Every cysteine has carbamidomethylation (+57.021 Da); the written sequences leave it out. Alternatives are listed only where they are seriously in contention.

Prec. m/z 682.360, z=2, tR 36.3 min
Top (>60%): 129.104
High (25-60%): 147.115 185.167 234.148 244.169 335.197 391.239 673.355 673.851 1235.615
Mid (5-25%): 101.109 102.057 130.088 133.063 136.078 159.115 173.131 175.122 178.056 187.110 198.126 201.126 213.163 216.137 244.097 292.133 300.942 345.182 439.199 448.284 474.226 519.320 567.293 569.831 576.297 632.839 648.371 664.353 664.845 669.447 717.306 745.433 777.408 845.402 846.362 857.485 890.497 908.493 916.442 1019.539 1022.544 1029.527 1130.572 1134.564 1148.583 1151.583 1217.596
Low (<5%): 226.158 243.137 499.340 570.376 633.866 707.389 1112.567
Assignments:
- y1, 147.115
- y2, 234.148
- y3, 335.197
- y4, 448.284
- y5, 519.320
- y6, 648.371
- y7, 777.408
- y8, 890.497
- y9, 1019.539
- y10, 1148.583
- y11, 1235.615
- b2, 216.137
- b3, 345.182
- b4, 474.226
- b7, 845.402
- b8, 916.442
- b9, 1029.527
- b10, 1130.572
- b11, 1217.596
- y1-18, 129.104
- y1-17, 130.088
- b2-18, 198.126
- b10-18, 1112.567
- a1, 101.109
- precursor-18^2, 673.355
- precursor-17^2, 673.851
- internal EL, 243.137
- imm E, 102.057
Rank 1: KSEELEEALTSK (0.99)
Molecular formula: C57H98N14O24
Matched intensity: 56%
Bond coverage: 11 of 11
Source protein: YitT family protein (CKN69_10580, A0A2R8A155)
Position in protein: 219-230
Precursor neutral mass: 1362.705 Da

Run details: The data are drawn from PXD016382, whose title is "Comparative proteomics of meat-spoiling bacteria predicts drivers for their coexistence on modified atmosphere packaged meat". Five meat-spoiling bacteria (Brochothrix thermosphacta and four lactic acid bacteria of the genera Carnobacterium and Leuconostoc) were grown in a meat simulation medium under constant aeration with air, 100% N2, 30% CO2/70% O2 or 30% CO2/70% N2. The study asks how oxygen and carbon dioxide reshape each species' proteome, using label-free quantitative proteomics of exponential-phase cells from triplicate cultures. Sample details: material: bacterial cells; medium: meat simulation medium; time: exponential growth phase. Digestion was done with trypsin. MS2 spectra: HCD, acquired on Q Exactive HF-X.